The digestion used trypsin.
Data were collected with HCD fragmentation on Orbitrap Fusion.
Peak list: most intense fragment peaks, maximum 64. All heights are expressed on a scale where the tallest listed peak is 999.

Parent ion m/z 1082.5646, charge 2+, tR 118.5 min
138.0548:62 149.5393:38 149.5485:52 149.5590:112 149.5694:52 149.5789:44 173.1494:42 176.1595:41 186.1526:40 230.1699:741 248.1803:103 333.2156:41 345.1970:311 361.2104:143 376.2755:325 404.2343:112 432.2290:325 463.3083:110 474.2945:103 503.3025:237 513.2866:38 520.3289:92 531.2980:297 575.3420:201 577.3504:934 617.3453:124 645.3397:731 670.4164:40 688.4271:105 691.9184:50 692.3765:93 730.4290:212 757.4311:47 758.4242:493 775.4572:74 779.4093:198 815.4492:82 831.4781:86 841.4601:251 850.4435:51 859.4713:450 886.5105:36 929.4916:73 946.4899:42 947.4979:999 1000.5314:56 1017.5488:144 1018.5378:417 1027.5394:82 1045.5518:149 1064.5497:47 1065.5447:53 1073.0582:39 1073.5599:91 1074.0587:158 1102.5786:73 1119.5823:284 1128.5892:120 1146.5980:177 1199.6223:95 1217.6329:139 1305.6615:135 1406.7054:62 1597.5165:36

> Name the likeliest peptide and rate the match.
{"(tmt)-DSVNLTWTAPASDGGSK(tmt)": 0.99}

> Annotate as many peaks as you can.
230.17 [whole tag]; 345.20 [b1]; 376.28 [y1]; 404.23 [a2]; 432.23 [b2]; 463.31 [y2]; 503.30 [a3]; 513.29 [b3-H2O]; 520.33 [y3]; 531.30 [b3]; 577.35 [y4]; 617.35 [a4]; 645.34 [b4]; 692.38 [y5]; 730.43 [a5]; 758.42 [b5]; 779.41 [y6]; 831.48 [a6]; 841.46 [b6-H2O]; 850.44 [y7]; 859.47 [b6]; 929.49 [y8-H2O]; 947.50 [y8]; 1000.53 [y9-H2O]; 1018.54 [y9]; 1027.54 [b7-H2O]; 1045.55 [b7]; 1073.56 [parent-H2O²⁺]; 1074.06 [parent-NH3²⁺]; 1119.58 [y10]; 1128.59 [b8-H2O]; 1146.60 [b8]; 1199.62 [b9-H2O]; 1217.63 [b9]; 1305.66 [y11]; 1406.71 [y12]

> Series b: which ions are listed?
b1, b2, b3, b4, b5, b6, b7, b8 and b9.

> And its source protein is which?
Titin (A0A480SN35), residues 25911 to 25927; it is shared, with other genes numbering 18.

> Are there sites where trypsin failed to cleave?
None present.